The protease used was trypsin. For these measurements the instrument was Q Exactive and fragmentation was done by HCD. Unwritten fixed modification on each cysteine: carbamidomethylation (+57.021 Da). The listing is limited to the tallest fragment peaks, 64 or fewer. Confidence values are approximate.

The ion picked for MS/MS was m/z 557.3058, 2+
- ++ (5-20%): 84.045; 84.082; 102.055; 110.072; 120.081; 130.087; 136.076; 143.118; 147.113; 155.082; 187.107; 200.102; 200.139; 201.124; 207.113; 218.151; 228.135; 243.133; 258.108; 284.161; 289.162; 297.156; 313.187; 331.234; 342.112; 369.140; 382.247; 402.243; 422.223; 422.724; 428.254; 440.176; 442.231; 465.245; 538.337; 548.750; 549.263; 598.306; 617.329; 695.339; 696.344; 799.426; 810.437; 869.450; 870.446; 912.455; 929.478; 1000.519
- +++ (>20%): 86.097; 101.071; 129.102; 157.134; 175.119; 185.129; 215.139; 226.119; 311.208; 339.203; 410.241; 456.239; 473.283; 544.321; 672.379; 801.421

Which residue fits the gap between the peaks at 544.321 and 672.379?
The gap is 128.058, which matches glutamine (Q), residue mass 128.059.

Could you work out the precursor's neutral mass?
1112.597 Da, which is the difference m/z − 1.00728 multiplied by 2.

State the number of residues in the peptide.
10 residues.

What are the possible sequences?
LAQEQAALNR
Chance of being right: 0.99

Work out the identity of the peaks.
mz,ion
84.045,E-H2O immonium
86.097,L/I immonium
101.071,Q immonium
102.055,E immonium
157.134,a2
175.119,y1
185.129,b2
200.102,internal-AQ
200.139,internal-LN-CO
228.135,internal-LN
258.108,internal-QE
289.162,y2
313.187,b3
402.243,y3
442.231,b4
456.239,y8-H2O++
465.245,y8++
473.283,y4
544.321,y5
672.379,y6
695.339,b7-NH3
801.421,y7
912.455,y8-NH3
929.478,y8
1000.519,y9

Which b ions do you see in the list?
b2, b3 and b4.

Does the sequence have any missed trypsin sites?
Zero.

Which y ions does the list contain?
y1, y2, y3, y4, y5, y6, y7, y8 and y9.

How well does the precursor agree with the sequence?
Taking 557.3042 as the calculated m/z, the error equals +2.9 ppm.